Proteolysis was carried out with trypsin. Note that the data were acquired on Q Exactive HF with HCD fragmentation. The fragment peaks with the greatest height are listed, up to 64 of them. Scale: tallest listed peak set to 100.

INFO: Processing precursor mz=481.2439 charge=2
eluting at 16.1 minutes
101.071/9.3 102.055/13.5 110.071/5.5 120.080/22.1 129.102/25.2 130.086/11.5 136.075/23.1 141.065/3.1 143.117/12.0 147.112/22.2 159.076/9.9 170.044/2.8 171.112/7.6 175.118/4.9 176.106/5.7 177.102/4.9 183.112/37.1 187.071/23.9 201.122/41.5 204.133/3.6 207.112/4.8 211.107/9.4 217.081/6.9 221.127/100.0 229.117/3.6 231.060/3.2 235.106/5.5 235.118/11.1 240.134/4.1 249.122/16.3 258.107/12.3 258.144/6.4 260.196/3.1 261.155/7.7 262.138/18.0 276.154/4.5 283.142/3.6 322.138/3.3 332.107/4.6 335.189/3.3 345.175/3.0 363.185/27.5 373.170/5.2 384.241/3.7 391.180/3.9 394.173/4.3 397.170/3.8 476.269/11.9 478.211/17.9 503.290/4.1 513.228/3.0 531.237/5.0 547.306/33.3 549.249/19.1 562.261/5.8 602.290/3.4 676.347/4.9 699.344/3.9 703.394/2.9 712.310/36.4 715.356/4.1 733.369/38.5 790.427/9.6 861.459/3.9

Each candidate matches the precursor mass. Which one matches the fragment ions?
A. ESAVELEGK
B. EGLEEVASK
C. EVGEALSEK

EVGEALSEK, listed as C.

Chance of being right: 0.99
Labelled peaks:
102.055: a1
129.102: y1-H2O
130.086: y1-NH3
147.112: y1
201.122: a2
211.107: b2-H2O
229.117: b2
258.107: internal GEA
258.144: a3
276.154: y2
345.175: y3-H2O
363.185: y3
397.170: b4-H2O
476.269: y4
547.306: y5
676.347: y6
715.356: y7-H2O
733.369: y7